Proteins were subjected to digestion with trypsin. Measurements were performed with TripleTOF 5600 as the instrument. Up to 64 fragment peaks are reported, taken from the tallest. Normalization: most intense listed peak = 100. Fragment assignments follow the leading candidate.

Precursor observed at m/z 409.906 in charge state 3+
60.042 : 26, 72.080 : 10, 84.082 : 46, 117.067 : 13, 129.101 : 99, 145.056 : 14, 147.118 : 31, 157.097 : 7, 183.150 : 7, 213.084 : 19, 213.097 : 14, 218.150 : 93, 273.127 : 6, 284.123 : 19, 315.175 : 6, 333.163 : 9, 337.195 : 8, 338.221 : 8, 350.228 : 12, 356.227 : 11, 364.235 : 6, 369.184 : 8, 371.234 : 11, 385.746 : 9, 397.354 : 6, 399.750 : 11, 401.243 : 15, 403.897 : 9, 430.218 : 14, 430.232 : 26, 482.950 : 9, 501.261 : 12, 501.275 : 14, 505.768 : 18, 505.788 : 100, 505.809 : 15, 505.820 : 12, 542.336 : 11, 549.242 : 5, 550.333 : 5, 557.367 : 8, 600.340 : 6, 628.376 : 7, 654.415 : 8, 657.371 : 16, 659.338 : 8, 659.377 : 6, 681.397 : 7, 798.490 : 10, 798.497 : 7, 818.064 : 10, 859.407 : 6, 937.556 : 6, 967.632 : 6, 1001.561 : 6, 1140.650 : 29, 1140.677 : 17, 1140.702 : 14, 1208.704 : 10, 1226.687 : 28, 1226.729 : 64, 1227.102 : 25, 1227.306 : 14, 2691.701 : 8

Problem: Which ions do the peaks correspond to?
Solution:
  505.788 b11++
  218.150 y2
  84.082 Imm-K-NH3
  430.232 y4
  1140.677 y12
  657.371 y7
  117.067 a2
  501.261 y5
  542.336 y11++
  399.750 b9++
  72.080 Imm-V
  798.490 b9
  403.897 prec-H2O+++
  628.376 b7
  364.235 b8++
  600.340 y6

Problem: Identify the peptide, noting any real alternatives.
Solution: SGGKLKGVAPDAK
Assignment confidence: 99%

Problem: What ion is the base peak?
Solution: Peak at m/z 505.788, assigned b11++: the first 11 residues (SGGKLKGVAPD), charge 2+.

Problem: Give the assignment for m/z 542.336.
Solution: Ion y11++ is the peak at m/z 542.336: the last 11 residues (GKLKGVAPDAK), charge 2+.

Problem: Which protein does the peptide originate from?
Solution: Peptidase S8 and S53, subtilisin, kexin, sedolisin (SGL43_05262, A0ABM9H3L1), residues 287 to 299 (shared; other genes: 1).

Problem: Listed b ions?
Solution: b7, b8, b9 and b11.